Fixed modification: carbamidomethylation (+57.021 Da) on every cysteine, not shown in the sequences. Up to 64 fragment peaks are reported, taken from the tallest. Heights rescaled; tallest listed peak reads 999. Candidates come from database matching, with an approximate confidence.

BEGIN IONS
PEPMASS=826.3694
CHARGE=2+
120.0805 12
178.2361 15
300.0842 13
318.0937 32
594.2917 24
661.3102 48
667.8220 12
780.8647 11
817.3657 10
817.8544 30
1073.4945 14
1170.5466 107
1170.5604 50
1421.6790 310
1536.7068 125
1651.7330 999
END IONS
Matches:
1. DDSFPCLRPACTGR | probable, 90%
Modifications: only the fixed ones
Share of listed intensity explained: 96%
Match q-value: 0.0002
Order taken from the database: P5-R8, P9-R14
Explained peaks: 120.08 F immonium, 300.08 b3-H2O, 318.09 b3, 594.29 y10 2+, 661.31 y6, 667.82 y11 2+, 817.37 precursor-H2O 2+, 817.85 precursor-NH3 2+, 1073.49 y9-NH3, 1170.55 y10-NH3, 1421.68 y12, 1536.71 y13, 1651.73 precursor

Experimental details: Species in the dataset: Spodoptera frugiperda and Trichoplusia ni. Experimental condition: strain: High Five; material: cells; extract: tryptic peptides, high pH reversed-phase prefractionated; method: MaxQuant Andromeda peak list, HCD FTMS. Digestion of the proteins employed trypsin. Where isotope peaks gave a fragment's charge, it was converted to its singly charged m/z.